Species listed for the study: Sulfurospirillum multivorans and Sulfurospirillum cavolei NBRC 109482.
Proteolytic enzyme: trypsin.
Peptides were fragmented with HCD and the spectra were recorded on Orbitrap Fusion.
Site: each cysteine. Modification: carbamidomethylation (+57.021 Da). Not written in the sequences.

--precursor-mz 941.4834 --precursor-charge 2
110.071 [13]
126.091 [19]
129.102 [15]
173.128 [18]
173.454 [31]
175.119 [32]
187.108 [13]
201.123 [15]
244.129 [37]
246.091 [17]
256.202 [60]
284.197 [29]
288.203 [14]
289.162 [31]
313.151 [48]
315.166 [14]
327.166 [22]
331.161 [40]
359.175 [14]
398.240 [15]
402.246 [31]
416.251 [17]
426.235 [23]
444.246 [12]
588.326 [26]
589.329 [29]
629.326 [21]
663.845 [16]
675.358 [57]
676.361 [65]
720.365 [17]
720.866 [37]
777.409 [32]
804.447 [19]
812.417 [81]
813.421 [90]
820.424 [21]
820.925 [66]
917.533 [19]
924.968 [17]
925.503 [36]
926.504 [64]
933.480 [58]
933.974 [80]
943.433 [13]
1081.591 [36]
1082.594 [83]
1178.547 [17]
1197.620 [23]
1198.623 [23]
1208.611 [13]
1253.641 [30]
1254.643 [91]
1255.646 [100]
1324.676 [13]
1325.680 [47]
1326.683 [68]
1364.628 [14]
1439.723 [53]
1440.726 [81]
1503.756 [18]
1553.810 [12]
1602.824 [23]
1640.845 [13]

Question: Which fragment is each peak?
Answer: [(812.417, "y6"), (675.358, "y5"), (313.151, "b4-H2O"), (331.161, "b4"), (244.129, "b3"), (925.503, "y7"), (1081.591, "y9"), (175.119, "y1"), (289.162, "y2"), (402.246, "y3"), (1253.641, "y11"), (588.326, "y4"), (426.235, "b5-H2O"), (629.326, "b7"), (416.251, "a5"), (315.166, "int SLN"), (110.071, "imm(H)"), (1324.676, "y12"), (444.246, "b5")]

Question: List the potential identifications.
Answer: SGVSLNAGDGVIHSWLNR (0.99)